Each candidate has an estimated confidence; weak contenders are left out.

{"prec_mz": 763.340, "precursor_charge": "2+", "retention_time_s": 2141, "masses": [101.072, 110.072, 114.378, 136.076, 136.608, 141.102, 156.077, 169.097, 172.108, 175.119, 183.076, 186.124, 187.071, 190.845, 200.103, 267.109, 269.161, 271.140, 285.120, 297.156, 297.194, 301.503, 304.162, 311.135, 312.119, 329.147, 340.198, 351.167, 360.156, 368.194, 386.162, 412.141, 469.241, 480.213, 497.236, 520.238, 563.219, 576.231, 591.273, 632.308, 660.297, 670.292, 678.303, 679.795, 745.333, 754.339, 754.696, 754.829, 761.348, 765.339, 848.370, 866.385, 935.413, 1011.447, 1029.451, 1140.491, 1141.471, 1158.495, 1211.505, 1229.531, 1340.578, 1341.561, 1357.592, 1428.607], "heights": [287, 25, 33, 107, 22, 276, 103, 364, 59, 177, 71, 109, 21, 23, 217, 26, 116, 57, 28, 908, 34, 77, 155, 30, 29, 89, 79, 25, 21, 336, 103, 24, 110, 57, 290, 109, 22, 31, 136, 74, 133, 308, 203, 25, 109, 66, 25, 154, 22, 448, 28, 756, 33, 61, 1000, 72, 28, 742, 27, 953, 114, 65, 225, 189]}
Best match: PAQAEYTSSASEER (99%)
Modifications: none
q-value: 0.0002
Protein's organism: Gallus gallus
Neutral mass: 1524.665 Da
Peak labels: y1 (175.119) | y2 (304.162) | y4 (520.238) | y5 (591.273) | y6 (678.303) | y7 (765.339) | y8 (866.385) | y9 (1029.451) | y10 (1158.495) | y11 (1229.531) | y12 (1357.592) | b2 (169.097) | b3 (297.156) | b4 (368.194) | b5 (497.236) | b6 (660.297) | b7 (761.348) | b9 (935.413) | y9-H2O (1011.447) | y10-H2O (1140.491) | y10-NH3 (1141.471) | y12-H2O++ (670.292) | b4-NH3 (351.167) | b5-NH3 (480.213) | a2 (141.102) | a3 (269.161) | a4 (340.198) | a5 (469.241) | a6 (632.308) | precursor-H2O++ (754.339) | precursor-NH3++ (754.829) | internal AQ-CO (172.108) | internal AQ (200.103) | internal AQA (271.140) | internal QAE-H2O (311.135) | internal QAE (329.147) | imm(Q) (101.072) | imm(Y) (136.076)

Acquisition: Peptides were generated by digestion with trypsin. How were the spectra acquired? On Q Exactive, using HCD.